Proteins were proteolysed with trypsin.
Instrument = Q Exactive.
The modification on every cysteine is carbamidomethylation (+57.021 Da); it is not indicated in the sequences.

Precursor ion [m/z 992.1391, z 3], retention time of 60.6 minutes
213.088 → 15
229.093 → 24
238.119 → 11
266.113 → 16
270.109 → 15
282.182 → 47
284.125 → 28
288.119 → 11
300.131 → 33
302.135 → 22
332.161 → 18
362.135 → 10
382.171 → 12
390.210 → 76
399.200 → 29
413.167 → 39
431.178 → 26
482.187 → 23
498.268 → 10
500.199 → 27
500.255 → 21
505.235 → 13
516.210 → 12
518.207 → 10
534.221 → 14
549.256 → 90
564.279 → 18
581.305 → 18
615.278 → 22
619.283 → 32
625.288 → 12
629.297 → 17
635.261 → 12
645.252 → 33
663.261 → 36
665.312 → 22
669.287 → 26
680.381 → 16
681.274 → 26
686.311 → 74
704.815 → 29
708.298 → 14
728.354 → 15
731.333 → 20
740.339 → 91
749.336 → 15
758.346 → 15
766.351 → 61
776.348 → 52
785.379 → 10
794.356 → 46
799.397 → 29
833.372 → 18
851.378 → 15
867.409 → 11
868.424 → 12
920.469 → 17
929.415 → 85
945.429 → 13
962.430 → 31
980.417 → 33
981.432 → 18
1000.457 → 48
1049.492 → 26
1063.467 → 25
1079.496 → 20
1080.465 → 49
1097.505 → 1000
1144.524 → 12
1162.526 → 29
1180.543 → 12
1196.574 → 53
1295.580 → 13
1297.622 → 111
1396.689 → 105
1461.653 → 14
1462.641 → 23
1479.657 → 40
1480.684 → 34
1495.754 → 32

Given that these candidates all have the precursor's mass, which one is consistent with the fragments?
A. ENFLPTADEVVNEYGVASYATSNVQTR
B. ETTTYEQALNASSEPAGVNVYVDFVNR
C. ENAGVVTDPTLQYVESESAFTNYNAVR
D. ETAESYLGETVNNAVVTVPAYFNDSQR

ETAESYLGETVNNAVVTVPAYFNDSQR, choice D. The matched b and y ions number 0 for A, 0 for B, 0 for C and 21 for D.

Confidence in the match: almost certain
Annotated peaks: 213.09 -> b2-H2O, 229.09 -> int(NN), 270.11 -> int(AES-H2O), 284.13 -> b3-H2O, 288.12 -> int(AES), 300.13 -> int(NNA), 302.14 -> b3, 332.16 -> int(PAY), 390.21 -> y3, 399.20 -> int(VNNA), 413.17 -> b4-H2O, 431.18 -> b4, 500.20 -> b5-H2O, 505.24 -> y4, 518.21 -> b5, 549.26 -> y9++, 619.28 -> y5, 663.26 -> b6-H2O, 681.27 -> b6, 708.30 -> int(PAYFND), 766.35 -> y6, 776.35 -> b7-H2O, 794.36 -> b7, 833.37 -> b8-H2O, 851.38 -> b8, 929.42 -> y7, 980.42 -> b9, 1000.46 -> y8, 1063.47 -> b10-H2O, 1079.50 -> y9-H2O, 1080.47 -> y9-NH3, 1097.51 -> y9, 1162.53 -> b11-H2O, 1180.54 -> b11, 1196.57 -> y10, 1297.62 -> y11, 1396.69 -> y12, 1461.65 -> b14-H2O, 1462.64 -> b14-NH3, 1479.66 -> b14, 1495.75 -> y13